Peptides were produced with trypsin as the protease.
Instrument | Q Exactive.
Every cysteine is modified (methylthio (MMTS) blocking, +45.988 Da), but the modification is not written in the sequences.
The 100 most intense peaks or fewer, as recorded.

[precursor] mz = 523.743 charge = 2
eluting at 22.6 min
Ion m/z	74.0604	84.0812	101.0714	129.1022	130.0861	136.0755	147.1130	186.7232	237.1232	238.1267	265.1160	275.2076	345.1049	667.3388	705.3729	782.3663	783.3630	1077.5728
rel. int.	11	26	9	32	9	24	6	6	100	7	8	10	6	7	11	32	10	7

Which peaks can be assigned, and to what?
- 147.1130: y1
- 275.2076: y2
- 667.3388: y5
- 782.3663: y6
- 265.1160: b2
- 129.1022: y1-H2O
- 130.0861: y1-NH3
- 74.0604: a1
- 237.1232: a2
- 345.1049: int DND
- 84.0812: imm K-NH3
- 136.0755: imm Y
- 238.1267: a2 iso1
- 783.3630: y6 iso1

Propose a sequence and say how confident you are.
{"TYDNDYKK": "99%"}

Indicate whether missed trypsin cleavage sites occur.
Yes: after K7 (1 in all).

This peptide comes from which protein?
Oligopeptide transporter 1 (OPT1, P40897), residues 776 to 783.